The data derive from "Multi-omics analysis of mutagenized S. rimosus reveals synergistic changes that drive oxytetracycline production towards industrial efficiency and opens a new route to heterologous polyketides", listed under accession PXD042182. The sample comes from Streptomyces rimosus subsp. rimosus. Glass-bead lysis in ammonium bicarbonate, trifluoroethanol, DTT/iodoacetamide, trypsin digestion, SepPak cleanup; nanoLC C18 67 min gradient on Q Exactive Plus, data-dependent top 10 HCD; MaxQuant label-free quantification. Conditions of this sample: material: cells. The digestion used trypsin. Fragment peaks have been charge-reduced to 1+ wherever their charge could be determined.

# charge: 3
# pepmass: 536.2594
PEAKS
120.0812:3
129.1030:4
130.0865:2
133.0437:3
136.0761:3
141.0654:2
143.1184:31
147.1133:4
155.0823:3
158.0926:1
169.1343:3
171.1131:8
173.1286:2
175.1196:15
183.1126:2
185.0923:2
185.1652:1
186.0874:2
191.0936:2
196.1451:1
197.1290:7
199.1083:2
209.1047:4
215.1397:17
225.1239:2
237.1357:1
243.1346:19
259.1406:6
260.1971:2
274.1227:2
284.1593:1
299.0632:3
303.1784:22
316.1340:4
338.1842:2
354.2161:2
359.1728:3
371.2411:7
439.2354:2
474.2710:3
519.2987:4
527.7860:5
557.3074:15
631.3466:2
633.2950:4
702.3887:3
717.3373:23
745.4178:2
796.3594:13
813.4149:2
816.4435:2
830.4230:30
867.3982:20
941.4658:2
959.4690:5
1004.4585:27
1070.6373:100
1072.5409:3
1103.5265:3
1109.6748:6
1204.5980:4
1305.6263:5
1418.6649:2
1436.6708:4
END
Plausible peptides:
1. GLMTTVHAYTNDQR - secure, 99%
Mods: none; Molecular formula: C67H107N21O23S; Precursor mass error: -0.4 ppm; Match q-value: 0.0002; Taxon: Streptomyces rimosus; Order taken from the database: G1-L2, T10-D12
Peak assignments:
136.0761,Imm-Y
143.1184,a2
158.0926,y1-NH3
171.1131,b2
175.1196,y1
303.1784,y2
338.1842,TVH internal
633.2950,y5
796.3594,y6
867.3982,y7
1004.4585,y8
1103.5265,y9
1305.6263,y11
1418.6649,y12-H2O
1436.6708,y12